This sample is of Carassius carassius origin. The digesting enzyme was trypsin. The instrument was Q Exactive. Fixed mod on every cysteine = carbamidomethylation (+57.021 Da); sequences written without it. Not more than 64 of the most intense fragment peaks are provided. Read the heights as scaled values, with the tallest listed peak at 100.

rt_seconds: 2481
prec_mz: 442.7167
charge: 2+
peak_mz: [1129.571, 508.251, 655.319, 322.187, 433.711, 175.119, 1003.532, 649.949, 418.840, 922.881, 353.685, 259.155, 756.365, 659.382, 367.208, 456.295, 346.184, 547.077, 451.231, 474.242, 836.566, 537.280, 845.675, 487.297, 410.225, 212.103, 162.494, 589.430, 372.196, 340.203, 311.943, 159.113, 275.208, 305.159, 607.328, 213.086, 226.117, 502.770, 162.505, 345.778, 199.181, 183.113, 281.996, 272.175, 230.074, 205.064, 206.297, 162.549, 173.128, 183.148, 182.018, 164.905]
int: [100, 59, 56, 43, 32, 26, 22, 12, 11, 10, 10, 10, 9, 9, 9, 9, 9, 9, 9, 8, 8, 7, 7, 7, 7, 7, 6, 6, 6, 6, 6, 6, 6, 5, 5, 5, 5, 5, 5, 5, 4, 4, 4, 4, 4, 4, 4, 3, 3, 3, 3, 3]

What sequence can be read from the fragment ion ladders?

The neutral mass of the precursor (m/z 442.7167, 2+) is 883.419 Da.

y ions in order from the C-terminus, measured from water plus a proton (19.018):
y1 175.119: +156.101 = R
y2 322.187: +147.068 = F
y3 451.231: +129.044 = E
y4 508.251: +57.020 = G
y5 655.319: +147.068 = F
y6 756.365: +101.046 = T
From the last y ion up to MH+: 128.06 = Q

So the match is QTFGEFR, and its mass works out to 883.419 Da.

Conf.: 0.99
Peak annotations: y1 = 175.119, b2-H2O = 212.103, b2-NH3 = 213.086, y2-NH3 = 305.159, y2 = 322.187, precursor-H2O++ = 433.711, y3 = 451.231, y4 = 508.251, y5 = 655.319, y6 = 756.365